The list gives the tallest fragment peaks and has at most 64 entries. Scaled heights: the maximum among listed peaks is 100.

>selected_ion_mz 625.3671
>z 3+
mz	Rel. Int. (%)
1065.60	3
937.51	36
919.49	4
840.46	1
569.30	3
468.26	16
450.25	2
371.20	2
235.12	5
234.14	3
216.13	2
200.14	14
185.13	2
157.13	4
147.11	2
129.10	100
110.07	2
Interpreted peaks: {"y1 +K": 147.11, "b2 2+ +KK": 129.10, "y4-H2O": 371.20, "int. IA-CO": 157.13, "int. IA": 185.13}
Call: KKNGVLQIALVGYTNAGK
Confidence in the match: 60%
Could also be: anything else, probability 40%
Measured neutral mass: 1873.079 Da

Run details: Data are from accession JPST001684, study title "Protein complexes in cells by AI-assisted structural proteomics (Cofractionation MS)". Sampled organism(s): Bacillus subtilis subsp. subtilis str. 168. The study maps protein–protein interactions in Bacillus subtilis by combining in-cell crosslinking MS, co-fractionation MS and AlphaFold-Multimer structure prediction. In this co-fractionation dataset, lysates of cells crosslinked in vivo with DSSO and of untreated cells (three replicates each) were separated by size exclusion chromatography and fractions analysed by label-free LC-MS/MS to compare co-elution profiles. Recorded for this sample: strain: 168. The proteins had been digested by trypsin. Instrument for these spectra: Q Exactive.